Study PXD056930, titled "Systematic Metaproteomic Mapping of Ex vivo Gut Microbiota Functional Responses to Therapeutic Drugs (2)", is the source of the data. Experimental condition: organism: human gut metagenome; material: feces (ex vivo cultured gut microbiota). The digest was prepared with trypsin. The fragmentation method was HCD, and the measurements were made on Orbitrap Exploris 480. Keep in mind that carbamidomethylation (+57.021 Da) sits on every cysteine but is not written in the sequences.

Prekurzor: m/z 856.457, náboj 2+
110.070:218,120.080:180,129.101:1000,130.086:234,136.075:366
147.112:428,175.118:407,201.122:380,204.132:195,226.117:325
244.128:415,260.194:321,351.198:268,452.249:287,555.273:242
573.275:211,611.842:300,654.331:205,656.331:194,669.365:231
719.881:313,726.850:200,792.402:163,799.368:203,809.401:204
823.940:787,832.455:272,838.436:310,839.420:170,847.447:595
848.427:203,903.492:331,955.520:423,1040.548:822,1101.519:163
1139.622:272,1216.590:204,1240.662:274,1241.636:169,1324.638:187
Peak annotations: 110.070 Imm-H, 129.101 y1-H2O, 130.086 y1-NH3, 147.112 y1, 201.122 a2, 244.128 internal DK, 260.194 y2, 452.249 y8^2, 555.273 b5-H2O, 726.850 b13^2, 809.401 b7, 832.455 y7, 847.447 p-H2O^2, 903.492 y8, 1040.548 y9, 1139.622 y10, 1240.662 y11, 1324.638 b12
Sequence: EVDKTVHAAMLEQLK
Probability correct: 99%
Elemental formula: C74H126N20O24S | Monoisotopic mass: 1710.8975 Da | Bonds covered: 8 of 14 | Precursor neutral mass: 1710.899 Da | Residues whose order the peaks leave open: E1-K4, A9-E12